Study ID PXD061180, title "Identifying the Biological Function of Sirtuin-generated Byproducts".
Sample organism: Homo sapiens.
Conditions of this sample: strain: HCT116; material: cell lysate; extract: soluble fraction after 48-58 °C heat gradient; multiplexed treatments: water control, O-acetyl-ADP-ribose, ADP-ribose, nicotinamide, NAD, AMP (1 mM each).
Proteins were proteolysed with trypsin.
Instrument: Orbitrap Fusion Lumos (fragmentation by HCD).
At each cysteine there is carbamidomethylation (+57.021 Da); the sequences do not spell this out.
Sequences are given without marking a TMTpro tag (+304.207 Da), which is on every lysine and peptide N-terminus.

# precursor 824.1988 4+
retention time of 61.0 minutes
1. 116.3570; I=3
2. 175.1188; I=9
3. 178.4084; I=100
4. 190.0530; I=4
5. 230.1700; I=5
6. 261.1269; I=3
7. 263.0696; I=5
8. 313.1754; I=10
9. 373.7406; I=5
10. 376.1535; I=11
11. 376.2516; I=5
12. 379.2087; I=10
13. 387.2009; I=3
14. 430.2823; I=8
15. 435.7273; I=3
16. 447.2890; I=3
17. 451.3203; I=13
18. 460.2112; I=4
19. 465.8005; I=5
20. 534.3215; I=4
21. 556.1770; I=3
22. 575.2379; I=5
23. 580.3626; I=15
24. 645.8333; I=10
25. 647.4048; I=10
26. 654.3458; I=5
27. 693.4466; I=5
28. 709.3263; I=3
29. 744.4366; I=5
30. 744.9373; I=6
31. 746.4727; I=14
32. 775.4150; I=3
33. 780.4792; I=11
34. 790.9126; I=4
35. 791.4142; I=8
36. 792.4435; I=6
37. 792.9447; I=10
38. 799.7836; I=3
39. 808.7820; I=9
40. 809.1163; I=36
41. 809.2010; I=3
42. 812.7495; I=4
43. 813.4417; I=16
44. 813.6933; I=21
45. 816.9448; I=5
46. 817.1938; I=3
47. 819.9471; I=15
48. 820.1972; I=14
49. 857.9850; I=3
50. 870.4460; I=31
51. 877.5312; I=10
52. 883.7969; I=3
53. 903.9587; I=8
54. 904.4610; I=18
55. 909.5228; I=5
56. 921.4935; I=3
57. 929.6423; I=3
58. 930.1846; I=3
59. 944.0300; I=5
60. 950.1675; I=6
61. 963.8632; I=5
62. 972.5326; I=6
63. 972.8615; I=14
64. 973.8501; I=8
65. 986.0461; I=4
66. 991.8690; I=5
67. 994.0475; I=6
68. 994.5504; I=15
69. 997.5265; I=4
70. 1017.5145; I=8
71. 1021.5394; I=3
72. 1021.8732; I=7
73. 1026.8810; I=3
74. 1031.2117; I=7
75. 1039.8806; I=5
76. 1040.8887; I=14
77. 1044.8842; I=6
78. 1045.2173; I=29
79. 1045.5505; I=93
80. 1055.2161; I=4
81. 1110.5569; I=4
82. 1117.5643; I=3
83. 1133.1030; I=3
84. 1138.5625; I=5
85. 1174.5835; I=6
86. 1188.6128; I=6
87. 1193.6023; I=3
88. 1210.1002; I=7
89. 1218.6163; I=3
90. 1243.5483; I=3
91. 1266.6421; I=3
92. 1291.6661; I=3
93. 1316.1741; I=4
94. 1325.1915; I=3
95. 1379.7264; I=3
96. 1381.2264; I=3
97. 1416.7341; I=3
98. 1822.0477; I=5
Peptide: AASIVLAAGWSRPETATPPSRPPPAEGFR
Certainty: strong, 90%
Modified residues: only the fixed ones | Molecular formula: C142[13C]7H234N40[15N]2O42 | Calculated mass: 3292.7641 Da | Precursor mass error: +0.6 ppm | Matched intensity: 25% | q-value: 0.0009 | Source protein: Acyl-coenzyme A diphosphatase NUDT19 (NUDT19, A8MXV4) | Organism: Homo sapiens | Stretches of unproven order: L6-R12, P13-E14, T15-T17, P18-R21, P23-E26, G27-F28
Identified fragments: 175.1188 y1, 376.2516 b1, 379.2087 y3, 387.2009 y7^2, 435.7273 y8^2, 447.2890 b2, 534.3215 b3, 645.8333 y12-17^2, 647.4048 b4, 654.3458 y12^2, 744.4366 b12^2, 744.9373 b12^2 13C, 746.4727 b5, 790.9126 y15^2, 808.7820 b21^3, 819.9471 parent-17^4, 820.1972 parent-17^4 13C, 870.4460 y8, 903.9587 y17^2, 904.4610 y17^2 13C, 972.5326 b26^3, 972.8615 b26^3 13C, 994.0475 b17^2, 1138.5625 y21-17^2, 1193.6023 y11-17